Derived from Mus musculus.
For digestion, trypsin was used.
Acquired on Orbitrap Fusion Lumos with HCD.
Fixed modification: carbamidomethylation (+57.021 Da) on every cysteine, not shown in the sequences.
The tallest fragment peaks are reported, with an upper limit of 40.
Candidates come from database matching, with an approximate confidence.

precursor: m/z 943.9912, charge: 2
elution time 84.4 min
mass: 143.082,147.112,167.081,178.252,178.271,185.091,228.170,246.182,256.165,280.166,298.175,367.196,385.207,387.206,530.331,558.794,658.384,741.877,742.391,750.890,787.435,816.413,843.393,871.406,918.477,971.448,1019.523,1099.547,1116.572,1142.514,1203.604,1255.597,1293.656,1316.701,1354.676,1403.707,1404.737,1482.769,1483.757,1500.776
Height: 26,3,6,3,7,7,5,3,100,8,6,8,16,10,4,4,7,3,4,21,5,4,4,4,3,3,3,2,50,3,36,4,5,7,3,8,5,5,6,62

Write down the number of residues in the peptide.
Number of residues: 17.

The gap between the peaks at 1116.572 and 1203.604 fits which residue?
The distance between the peaks is 87.032, which fits the residue mass of serine (S), 87.032.

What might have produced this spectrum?
(carb)-VLMPSLSPTMEQGNIVK
Assignment confidence: 85%
Other possibilities: -

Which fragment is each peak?
143.082	b1
147.112	y1
167.081	internal PS-H2O
185.091	internal PS
228.170	a2
246.182	y2
256.165	b2
280.166	internal PSL-H2O
298.175	internal PSL
385.207	internal PSLS
387.206	b3
530.331	y5
558.794	y10(2+)
658.384	y6
741.877	y14-H2O(2+)
750.890	y14(2+)
787.435	y7
816.413	y15(2+)
918.477	y8
1019.523	y9
1099.547	y10-NH3
1116.572	y10
1203.604	y11
1316.701	y12
1403.707	y13
1482.769	y14-H2O
1483.757	y14-NH3
1500.776	y14